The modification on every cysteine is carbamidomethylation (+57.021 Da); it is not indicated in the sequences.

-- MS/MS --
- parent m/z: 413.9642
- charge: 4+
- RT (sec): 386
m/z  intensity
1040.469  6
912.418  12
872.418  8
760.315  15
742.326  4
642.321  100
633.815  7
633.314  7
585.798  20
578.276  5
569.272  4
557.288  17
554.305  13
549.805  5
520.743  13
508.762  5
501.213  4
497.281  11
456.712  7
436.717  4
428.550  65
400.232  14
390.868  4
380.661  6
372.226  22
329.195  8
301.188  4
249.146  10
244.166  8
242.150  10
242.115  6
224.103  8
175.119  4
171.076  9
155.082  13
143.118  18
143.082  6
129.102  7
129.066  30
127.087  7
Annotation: 127.087: internal GP-CO, 129.066: b2, 129.102: y1-H2O, 143.082: internal AA, 155.082: internal GP, 171.076: internal P[+15.9949]G, 242.150: internal P[+15.9949]K, 244.166: y2, 301.188: y3, 372.226: y4, 390.868: y12+++, 428.550: y13+++, 436.717: y9++, 557.288: y11++, 585.798: y12++, 633.314: y13-H2O++, 633.815: y13-NH3++, 642.321: y13++, 872.418: y9
Putative IDs:
1) GAAGLP[+15.9949]GP[+15.9949]KGDRGDAGPK (low)
Neutral mass: 1651.828 Da

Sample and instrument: The sample was obtained from Homo sapiens. Discovery proteomics comparing the extracellular matrix of keloid dermis with normal scar and normal skin dermis, to describe qualitative matrix differences in pathological scarring. Each tissue was sequentially extracted, and the salt-soluble (NaCl) and integral guanidine-soluble (GuHCl) fractions were analysed separately. Conditions of this sample: material: dermis (de-epithelialized skin); extract: 0.5 M sodium chloride (loosely bound ECM fraction). Enzyme: trypsin. Acquisition instrument: Q Exactive.